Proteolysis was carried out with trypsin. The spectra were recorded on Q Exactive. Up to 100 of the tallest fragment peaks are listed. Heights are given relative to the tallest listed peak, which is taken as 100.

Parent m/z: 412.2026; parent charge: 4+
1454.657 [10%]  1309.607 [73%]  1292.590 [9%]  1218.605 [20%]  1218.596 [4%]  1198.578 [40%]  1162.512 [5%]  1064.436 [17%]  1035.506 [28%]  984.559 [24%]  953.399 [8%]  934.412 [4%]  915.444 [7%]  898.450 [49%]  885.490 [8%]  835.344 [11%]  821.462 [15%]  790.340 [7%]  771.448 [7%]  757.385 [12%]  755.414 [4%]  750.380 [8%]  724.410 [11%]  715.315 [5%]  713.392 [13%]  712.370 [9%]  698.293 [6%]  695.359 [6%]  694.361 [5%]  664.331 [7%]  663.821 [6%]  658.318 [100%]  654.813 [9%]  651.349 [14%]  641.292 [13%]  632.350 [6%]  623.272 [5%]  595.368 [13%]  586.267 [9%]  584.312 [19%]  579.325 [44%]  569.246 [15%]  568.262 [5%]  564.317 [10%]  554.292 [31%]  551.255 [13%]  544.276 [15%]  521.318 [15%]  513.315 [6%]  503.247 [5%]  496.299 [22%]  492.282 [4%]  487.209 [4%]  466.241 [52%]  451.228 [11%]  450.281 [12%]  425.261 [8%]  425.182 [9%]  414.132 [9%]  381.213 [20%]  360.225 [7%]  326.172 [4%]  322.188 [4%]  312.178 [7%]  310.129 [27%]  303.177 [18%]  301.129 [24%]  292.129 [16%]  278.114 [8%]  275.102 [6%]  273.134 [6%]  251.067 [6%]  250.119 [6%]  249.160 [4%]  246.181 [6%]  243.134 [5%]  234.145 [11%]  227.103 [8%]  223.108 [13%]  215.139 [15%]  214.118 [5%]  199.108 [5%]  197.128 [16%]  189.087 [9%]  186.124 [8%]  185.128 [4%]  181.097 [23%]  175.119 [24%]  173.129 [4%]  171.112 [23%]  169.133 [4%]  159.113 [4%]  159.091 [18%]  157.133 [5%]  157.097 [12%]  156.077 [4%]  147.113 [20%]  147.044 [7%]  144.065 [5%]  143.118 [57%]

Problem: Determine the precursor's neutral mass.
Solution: That works out to 1644.781 Da: (m/z − 1.00728) × 4.

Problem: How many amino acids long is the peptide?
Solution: Residue count: 13.

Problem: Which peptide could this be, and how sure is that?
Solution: GVYQYHWQSHNVK [0.99]

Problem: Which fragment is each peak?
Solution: 147.113 = y_1, 246.181 = y_2, 360.225 = y_3, 584.312 = y_5, 712.370 = y_6, 898.450 = y_7, 1035.506 = y_8, 1198.578 = y_9, 663.821 = y_10^2+, 157.097 = b_2, 934.412 = b_7, 694.361 = y_6-18, 1309.607 = y_10-17, 654.813 = y_10-18^2+, 487.209 = int. YHW, 159.091 = W immonium